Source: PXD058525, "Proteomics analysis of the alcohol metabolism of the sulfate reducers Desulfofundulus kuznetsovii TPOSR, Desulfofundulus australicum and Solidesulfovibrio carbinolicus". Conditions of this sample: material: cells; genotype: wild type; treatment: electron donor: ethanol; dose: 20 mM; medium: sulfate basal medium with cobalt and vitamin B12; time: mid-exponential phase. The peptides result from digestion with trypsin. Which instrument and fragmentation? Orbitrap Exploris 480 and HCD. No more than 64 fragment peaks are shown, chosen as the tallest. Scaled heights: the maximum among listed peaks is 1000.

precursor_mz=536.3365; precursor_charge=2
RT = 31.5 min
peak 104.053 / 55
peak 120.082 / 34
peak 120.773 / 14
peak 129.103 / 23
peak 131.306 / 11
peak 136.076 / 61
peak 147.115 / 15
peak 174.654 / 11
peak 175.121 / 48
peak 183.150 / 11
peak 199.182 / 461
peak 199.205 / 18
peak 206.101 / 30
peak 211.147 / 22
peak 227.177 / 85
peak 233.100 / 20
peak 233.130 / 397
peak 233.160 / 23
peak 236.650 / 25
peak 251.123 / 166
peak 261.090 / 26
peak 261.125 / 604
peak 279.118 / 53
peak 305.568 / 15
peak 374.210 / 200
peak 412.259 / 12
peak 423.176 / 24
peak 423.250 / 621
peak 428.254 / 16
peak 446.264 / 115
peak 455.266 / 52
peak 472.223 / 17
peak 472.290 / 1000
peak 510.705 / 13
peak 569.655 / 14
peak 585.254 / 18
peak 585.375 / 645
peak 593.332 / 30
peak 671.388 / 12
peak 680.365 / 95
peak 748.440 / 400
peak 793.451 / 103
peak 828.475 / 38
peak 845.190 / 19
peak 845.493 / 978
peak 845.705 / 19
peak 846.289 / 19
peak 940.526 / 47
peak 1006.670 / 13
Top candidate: LIPYLPISR, very strong, 99%
Modified residues: none; Molecular formula: C52H86N12O12; Bonds covered: 5 of 8; From protein: glycine dehydrogenase (aminomethyl-transferring) (C3Y92_06230, A0A4P6HNV1); Location: 290-298; Measured neutral mass: 1070.658 Da; Residues whose order the peaks leave open: P6-S8
Ions assigned: y1 (175.121), y4 (472.290), y4^2+ (236.650), y5 (585.375), y6 (748.440), y7 (845.493), y7^2+ (423.250), b2 (227.177), y4-NH3 (455.266), a2 (199.182), int IP-CO (183.150), int IP (211.147), int PY-CO (233.130), int PY (261.125), int IPY (374.210), immonium Y (136.076)